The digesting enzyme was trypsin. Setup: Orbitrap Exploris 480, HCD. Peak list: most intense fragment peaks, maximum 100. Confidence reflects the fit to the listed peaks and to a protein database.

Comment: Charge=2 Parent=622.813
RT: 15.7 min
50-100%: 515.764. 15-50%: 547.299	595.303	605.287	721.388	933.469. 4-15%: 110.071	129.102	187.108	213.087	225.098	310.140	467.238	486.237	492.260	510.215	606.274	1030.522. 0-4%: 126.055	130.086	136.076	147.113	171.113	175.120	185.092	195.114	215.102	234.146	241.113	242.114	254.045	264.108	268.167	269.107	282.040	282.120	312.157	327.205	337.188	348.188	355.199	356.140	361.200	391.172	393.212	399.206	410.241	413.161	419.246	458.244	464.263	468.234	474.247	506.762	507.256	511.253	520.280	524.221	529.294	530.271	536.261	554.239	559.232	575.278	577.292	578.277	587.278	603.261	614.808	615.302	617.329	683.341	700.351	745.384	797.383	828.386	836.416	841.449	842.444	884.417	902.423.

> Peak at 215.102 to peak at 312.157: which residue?
The residue matching the gap of 97.055 is proline (P), residue mass 97.053.

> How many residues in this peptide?
It contains 11 residues.

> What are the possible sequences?
* DVPPDPIYNSK (prob. 99%)

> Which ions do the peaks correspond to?
147.113 y1 +K | 234.146 y2 +S | 348.188 y3 +N | 511.253 y4 +Y | 721.388 y6 +PI | 361.200 y6^2+ | 836.416 y7 +D | 933.469 y8 +P | 467.238 y8^2+ | 1030.522 y9 +P | 515.764 y9^2+ | 215.102 b2 +DV | 312.157 b3 +P | 129.102 y1-H2O | 130.086 y1-NH3 | 506.762 y9-H2O^2+ | 507.256 y9-NH3^2+ | 187.108 a2 | 185.092 internal PD-CO | 195.114 internal PP | 213.087 internal PD | 310.140 internal PPD | 520.280 internal PPDPI | 683.341 internal PPDPIY | 136.076 Y immonium